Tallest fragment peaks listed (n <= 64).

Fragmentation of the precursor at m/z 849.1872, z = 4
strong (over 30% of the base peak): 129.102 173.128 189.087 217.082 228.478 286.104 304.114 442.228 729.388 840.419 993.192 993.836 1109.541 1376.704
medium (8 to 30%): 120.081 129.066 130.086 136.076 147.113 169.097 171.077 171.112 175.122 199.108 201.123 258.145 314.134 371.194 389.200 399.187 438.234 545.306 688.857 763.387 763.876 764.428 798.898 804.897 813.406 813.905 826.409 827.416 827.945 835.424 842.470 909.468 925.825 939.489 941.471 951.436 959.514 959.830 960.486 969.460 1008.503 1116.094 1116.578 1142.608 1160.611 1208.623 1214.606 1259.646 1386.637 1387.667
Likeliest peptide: TDSITTGTVSTVKN(deam)GLPTDKPAVTEDVNIYQK
Posterior probability: 80%
Also possible: none of these 20%
Labelled peaks: 129.102 y1-18, 130.086 y1-17, 136.076 imm Y, 147.113 y1, 169.097 internal PA, 171.112 internal GL, 173.128 internal SI-28, 189.087 a2, 199.108 internal PT, 201.123 internal SI, 217.082 b2, 258.145 y2-17, 286.104 b3-18, 304.114 b3, 314.134 internal PTD, 389.200 internal TVST, 399.187 b4-18, 438.234 y3, 442.228 internal PTDK, 688.857 y12^2+, 729.388 b22^3+, 764.428 y6, 909.468 y16^2+, 925.825 y26^3+, 959.514 y27^3+, 993.192 y28^3+, 1008.503 y8, 1109.541 y9, 1116.094 y20^2+, 1208.623 y10, 1259.646 y23^2+, 1376.704 y12

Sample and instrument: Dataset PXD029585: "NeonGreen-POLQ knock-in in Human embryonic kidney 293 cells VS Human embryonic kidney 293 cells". Sampled organism(s): Homo sapiens. Sample details: strain: HEK-293T; material: nuclear extract; extract: mNeonGreen-Trap immunoprecipitation. Digest: trypsin. Acquired on Orbitrap Exploris 480 with HCD.